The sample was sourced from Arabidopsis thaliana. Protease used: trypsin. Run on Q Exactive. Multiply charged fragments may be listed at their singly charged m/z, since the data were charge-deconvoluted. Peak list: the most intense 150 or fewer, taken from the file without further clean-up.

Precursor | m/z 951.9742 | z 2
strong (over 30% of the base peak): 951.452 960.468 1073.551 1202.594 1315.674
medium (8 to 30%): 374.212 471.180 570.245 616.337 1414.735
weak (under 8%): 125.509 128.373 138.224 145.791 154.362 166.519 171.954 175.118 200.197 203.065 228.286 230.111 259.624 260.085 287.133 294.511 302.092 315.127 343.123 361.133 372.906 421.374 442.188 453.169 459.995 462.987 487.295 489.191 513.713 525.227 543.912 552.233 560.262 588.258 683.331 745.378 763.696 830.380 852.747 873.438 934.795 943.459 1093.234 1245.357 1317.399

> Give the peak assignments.
175.12 y1 | 203.07 b2 | 230.11 internal TQ | 260.09 b3 | 287.13 internal GTQ | 343.12 b4-H2O | 361.13 b4 | 374.21 y3 | 471.18 b5-H2O | 487.30 y4 | 489.19 b5 | 560.26 a6 | 570.25 b6-H2O | 588.26 b6 | 616.34 y5 | 683.33 b7-H2O | 745.38 y6 | 830.38 b8 | 873.44 y7 | 943.46 b9 | 960.47 y8 | 1073.55 y9 | 1202.59 y10 | 1315.67 y11 | 1414.74 y12

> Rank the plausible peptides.
SDGTQVLEISQEELAQR
Assignment confidence: very strong, 99%

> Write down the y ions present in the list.
y1, y3, y4, y5, y6, y7, y8, y9, y10, y11 and y12.

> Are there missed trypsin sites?
Missed sites: 0.

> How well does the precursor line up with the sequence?
We calculate m/z 951.9738, so the error is +0.4 ppm.